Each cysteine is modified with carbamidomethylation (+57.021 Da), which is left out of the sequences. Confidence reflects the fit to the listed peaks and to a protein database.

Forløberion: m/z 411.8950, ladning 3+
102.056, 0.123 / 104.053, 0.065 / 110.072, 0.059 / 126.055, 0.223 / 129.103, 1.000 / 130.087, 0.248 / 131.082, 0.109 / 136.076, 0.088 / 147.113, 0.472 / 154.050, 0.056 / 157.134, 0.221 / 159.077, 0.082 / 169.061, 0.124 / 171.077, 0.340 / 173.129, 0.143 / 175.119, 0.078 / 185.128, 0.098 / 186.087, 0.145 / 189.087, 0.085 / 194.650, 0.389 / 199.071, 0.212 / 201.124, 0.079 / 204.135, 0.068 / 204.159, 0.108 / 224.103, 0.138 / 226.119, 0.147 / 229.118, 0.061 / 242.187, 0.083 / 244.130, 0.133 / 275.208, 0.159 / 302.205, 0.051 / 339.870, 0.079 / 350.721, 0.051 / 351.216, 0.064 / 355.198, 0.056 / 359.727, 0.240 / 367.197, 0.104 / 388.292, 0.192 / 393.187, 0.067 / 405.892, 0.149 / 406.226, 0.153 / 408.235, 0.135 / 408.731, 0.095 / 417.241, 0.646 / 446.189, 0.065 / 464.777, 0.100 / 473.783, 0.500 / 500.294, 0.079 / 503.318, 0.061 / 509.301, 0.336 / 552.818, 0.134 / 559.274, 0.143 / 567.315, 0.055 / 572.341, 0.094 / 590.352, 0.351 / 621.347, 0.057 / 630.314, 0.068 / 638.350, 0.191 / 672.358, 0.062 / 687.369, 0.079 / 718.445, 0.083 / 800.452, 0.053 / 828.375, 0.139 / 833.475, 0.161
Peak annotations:
y1 147.113
y2 275.208
y3 388.292
y3++ 194.650
y4 503.318
y5 590.352
y6 718.445
y6++ 359.727
y7 833.475
y7++ 417.241
y8++ 473.783
y9++ 509.301
y9+++ 339.870
y10++ 552.818
y1-H2O 129.103
y1-NH3 130.087
y5-H2O 572.341
y6-H2O++ 350.721
y6-NH3++ 351.216
y7-H2O++ 408.235
y7-NH3++ 408.731
y8-H2O++ 464.777
y9-H2O++ 500.294
b2-H2O 199.071
b8-H2O 828.375
a1 102.056
a2 189.087
prec-H2O+++ 405.892
int(SA-CO) 131.082
int(AL-CO) 157.134
int(SA) 159.077
int(AL) 185.128
int(LD-CO) 201.124
int(LD) 229.118
int(LK) 242.187
int(DK) 244.130
int(DKSD) 446.189
prec-H2O+++ iso1 406.226
Sequence: ESALDKSDLKK
Assignment confidence: 0.99
Mods: none | Theoretical neutral mass: 1232.6612 Da | Precursor error: +1.6 ppm | Explained intensity: 73% | Backbone bonds with an ion: 10 of 10 | Protein: Zinc finger protein 148 (ZNF148, Q9UQR1) | Residues: 330-340 | Species: Homo sapiens | Precursor neutral mass: 1232.663 Da

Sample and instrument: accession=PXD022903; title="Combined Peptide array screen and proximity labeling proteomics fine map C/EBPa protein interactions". This sample is of Homo sapiens origin. Conditions of this sample: strain: NB4; material: cells; extract: neutravidin pulldown of biotinylated proteins; method: BioID, label-free DDA, Q Exactive HF-X. The sample was digested using trypsin. Spectra were acquired by HCD fragmentation.